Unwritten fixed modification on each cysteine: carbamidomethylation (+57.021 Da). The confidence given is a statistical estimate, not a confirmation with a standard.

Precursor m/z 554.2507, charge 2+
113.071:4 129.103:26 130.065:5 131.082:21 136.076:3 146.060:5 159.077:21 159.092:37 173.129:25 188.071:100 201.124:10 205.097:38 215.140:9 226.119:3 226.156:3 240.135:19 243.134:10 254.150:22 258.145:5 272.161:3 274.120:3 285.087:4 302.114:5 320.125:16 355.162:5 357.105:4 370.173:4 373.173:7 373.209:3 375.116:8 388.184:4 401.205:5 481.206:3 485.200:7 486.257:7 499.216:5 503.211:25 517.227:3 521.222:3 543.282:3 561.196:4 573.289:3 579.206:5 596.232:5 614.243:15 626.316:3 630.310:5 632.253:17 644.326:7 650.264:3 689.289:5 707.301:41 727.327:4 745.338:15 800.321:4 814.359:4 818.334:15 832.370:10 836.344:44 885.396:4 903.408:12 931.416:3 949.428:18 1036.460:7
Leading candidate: ASLEKDGSDW
Confidence: 99%
Chemical formula: C47H70N12O19
Error: -1.1 ppm
Share of listed intensity explained: 60%
Bonds covered: 8 of 9
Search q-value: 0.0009
Protein: 3-hydroxyisobutyryl-CoA hydrolase, mitochondrial (hach-1, Q19278)
Residues: 281-290
Annotated peaks: 205.097 (y1) | 320.125 (y2) | 579.206 (y5) | 707.301 (y6) | 836.344 (y7) | 949.428 (y8) | 1036.460 (y9) | 159.077 (b2) | 272.161 (b3) | 401.205 (b4) | 644.326 (b6) | 903.408 (b9) | 302.114 (y2-H2O) | 561.196 (y5-H2O) | 689.289 (y6-H2O) | 818.334 (y7-H2O) | 931.416 (y8-H2O) | 254.150 (b3-H2O) | 626.316 (b6-H2O) | 885.396 (b9-H2O) | 131.082 (a2) | 373.209 (a4) | 173.129 (SL-CO internal) | 201.124 (SL internal) | 215.140 (LE-CO internal) | 240.135 (EK-H2O internal) | 243.134 (LE internal) | 258.145 (EK internal) | 355.162 (EKD-H2O internal) | 373.173 (EKD internal) | 375.116 (DGSD internal) | 388.184 (KDGS internal) | 486.257 (LEKD internal) | 159.092 (imm(W))

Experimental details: The sample was prepared from Caenorhabditis elegans. Conditions of this sample: strain: syp-4::ha(ie29); gfp::cosa-1(meIs8); genotype: HA-tagged SYP-4, GFP-tagged COSA-1; material: meiotic nuclei from germline; time: young adult (48 hours after L1); medium: peptone-enriched nematode growth medium with E. coli OP50; treatment: bait: anti-HA antibody (SYP-4::HA); extract: anti-HA immunoprecipitation, in-gel digestion. Digest: chymotrypsin.